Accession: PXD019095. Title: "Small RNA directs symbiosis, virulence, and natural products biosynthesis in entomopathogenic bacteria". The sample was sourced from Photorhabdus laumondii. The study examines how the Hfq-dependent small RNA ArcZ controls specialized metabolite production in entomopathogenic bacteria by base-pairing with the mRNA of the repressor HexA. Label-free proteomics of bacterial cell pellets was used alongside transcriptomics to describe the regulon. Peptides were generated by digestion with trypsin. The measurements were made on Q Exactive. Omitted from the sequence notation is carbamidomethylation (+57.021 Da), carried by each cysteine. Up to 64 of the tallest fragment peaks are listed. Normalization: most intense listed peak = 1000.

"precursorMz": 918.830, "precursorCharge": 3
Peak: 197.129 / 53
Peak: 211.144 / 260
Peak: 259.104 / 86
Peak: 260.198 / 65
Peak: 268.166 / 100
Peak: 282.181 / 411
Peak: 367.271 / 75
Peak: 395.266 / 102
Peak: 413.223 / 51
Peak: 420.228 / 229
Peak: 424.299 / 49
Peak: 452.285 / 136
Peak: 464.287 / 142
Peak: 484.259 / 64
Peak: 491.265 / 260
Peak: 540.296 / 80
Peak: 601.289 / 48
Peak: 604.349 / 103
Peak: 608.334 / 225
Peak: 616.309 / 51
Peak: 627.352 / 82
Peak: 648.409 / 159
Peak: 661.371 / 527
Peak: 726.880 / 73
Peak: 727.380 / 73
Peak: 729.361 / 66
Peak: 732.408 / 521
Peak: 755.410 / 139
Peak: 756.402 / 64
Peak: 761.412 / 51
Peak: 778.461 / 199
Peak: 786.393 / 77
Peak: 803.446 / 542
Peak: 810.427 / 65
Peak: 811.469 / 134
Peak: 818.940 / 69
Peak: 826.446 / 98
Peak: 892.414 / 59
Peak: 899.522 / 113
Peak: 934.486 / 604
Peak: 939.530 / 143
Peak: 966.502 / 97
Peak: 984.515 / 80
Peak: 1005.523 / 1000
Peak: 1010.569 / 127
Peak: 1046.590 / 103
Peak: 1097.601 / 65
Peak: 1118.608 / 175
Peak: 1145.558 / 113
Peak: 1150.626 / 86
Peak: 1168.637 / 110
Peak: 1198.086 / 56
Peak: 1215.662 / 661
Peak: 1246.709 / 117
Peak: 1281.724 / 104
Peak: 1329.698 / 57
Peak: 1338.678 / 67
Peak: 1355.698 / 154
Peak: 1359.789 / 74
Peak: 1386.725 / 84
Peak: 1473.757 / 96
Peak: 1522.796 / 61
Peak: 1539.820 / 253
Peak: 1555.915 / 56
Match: LAPIGPVYQAGTLSGNPIAMAAGLACLK 98%
Elemental formula: C123H204N32O35S2
Intensity explained: 78%
Cleavages seen: 22 of 27
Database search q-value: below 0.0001
Protein's organism: Photorhabdus laumondii
Order taken from the database: L1-P3, P6-V7, G11-T12, L27-K28
Assignments: 197.129 is internal PV, 211.144 is internal PI, 259.104 is internal SGN, 260.198 is y2, 268.166 is internal PIG, 282.181 is b3, 367.271 is a4, 395.266 is b4, 413.223 is internal PIAM, 420.228 is y3, 424.299 is a5, 452.285 is b5, 464.287 is internal PIGPV, 484.259 is internal PIAMA, 491.265 is y4, 604.349 is y5, 608.334 is y12(2+), 616.309 is internal PVYQAG, 627.352 is internal PIGPVY, 648.409 is b7, 661.371 is y6, 732.408 is y7, 803.446 is y8, 811.469 is b8, 934.486 is y9, 939.530 is b9, 1005.523 is y10, 1010.569 is b10, 1118.608 is y11, 1150.626 is b12-H2O, 1168.637 is b12, 1215.662 is y12, 1281.724 is b13, 1329.698 is y13, 1386.725 is y14, 1473.757 is y15, 1522.796 is b16-NH3, 1539.820 is b16